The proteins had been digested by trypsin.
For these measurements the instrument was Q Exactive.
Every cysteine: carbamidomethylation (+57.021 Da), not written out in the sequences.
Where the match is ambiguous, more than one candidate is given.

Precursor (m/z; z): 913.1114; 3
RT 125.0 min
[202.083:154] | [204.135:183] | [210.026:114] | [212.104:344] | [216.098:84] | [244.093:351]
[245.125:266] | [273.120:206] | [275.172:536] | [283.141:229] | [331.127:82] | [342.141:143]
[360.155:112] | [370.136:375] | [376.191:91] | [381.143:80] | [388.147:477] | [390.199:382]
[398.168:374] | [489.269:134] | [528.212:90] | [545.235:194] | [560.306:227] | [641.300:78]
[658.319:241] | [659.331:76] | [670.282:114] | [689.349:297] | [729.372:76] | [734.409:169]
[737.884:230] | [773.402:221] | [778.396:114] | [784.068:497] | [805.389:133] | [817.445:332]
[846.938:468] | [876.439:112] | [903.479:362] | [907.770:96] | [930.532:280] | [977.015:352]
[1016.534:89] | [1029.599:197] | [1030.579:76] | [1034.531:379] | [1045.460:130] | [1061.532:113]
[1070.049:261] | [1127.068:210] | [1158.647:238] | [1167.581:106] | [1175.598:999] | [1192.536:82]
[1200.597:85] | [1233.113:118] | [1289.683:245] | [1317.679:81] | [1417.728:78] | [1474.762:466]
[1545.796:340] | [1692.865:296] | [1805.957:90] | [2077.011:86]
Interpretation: GSGADPNADFLFAGQMEVLKEAVDAGK
Est. probability: 99%
Bond coverage: 23 of 26
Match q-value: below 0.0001
Neutral mass: 2736.312 Da
Ion assignments: 202.08 b3, 204.14 y2, 212.10 PN internal, 216.10 SGA internal, 244.09 GAD internal, 245.13 a4, 273.12 b4, 275.17 y3, 283.14 PNA internal, 331.13 SGAD internal, 360.16 a5, 370.14 b5-18, 376.19 DFL internal, 388.15 b5, 390.20 y4, 398.17 ADPN internal, 489.27 y5, 545.24 PNADF internal, 560.31 y6, 658.32 PNADFL internal, 670.28 b8, 689.35 y7, 729.37 y14-17(2+), 737.88 y14(2+), 773.40 y15(2+), 817.45 y8, 846.94 y16(2+), 903.48 y17(2+), 930.53 y9, 977.02 y18(2+), 1029.60 y10, 1034.53 y19(2+), 1045.46 b11, 1061.53 y20-17(2+), 1070.05 y20(2+), 1127.07 y21(2+), 1158.65 y11, 1175.60 y22(2+), 1192.54 b12, 1233.11 y23(2+), 1289.68 y12, 1417.73 y13, 1474.76 y14, 1545.80 y15, 1692.87 y16, 1805.96 y17